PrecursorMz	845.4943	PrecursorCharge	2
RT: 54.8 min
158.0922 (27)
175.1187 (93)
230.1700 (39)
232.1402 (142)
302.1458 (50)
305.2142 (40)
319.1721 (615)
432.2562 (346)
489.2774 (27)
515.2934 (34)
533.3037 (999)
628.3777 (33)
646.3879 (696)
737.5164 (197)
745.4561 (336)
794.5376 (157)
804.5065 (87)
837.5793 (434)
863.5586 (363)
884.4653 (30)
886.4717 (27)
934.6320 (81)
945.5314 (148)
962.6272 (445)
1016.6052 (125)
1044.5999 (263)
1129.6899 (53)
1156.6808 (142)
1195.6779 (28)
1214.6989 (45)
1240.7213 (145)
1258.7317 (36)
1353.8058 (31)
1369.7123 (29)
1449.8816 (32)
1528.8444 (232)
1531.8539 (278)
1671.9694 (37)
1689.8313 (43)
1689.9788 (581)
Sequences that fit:
#1 [TMTpro]-K[TMTpro]GC[Trioxidation]VITISGR, fairly high, 90%
Chemical formula: C59[13C]14H130N16[15N]4O22S
Precursor error: +0.0 ppm
Intensity explained: 68%
Source protein: Cytosolic acyl coenzyme A thioester hydrolase (Acot7, Q64559)
Residues: 287-296
Protein's organism: Rattus norvegicus
Measured neutral mass: 1688.974 Da
Annotated peaks:
158.0922 (27) = y1-NH3
175.1187 (93) = y1
230.1700 (39) = unknown
232.1402 (142) = y2
302.1458 (50) = y3-NH3
305.2142 (40) = whole tag
319.1721 (615) = y3
432.2562 (346) = y4
489.2774 (27) = unknown
515.2934 (34) = y5-H2O
533.3037 (999) = y5
628.3777 (33) = y6-H2O
646.3879 (696) = y6
737.5164 (197) = b1
745.4561 (336) = y7
794.5376 (157) = b2
804.5065 (87) = unknown
837.5793 (434) = unknown
863.5586 (363) = unknown
884.4653 (30) = unknown
886.4717 (27) = unknown
934.6320 (81) = unknown
945.5314 (148) = b3
962.6272 (445) = unknown
1016.6052 (125) = a4
1044.5999 (263) = b4
1129.6899 (53) = unknown
1156.6808 (142) = unknown
1195.6779 (28) = unknown
1214.6989 (45) = unknown
1240.7213 (145) = b6-H2O
1258.7317 (36) = b6
1353.8058 (31) = b7-H2O
1369.7123 (29) = unknown
1449.8816 (32) = unknown
1528.8444 (232) = unknown
1531.8539 (278) = unknown
1671.9694 (37) = unknown
1689.8313 (43) = unknown
1689.9788 (581) = p

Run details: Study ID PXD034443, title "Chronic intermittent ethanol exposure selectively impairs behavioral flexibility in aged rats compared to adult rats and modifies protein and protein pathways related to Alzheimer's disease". Sample source (organism): Rattus norvegicus. Conditions of this sample: material: hippocampus; time: aged (70 weeks old at start); tmt mix: ethanol gavage and water gavage rats; fraction: 12. The peptides result from digestion with trypsin. For these measurements the instrument was Q Exactive HF.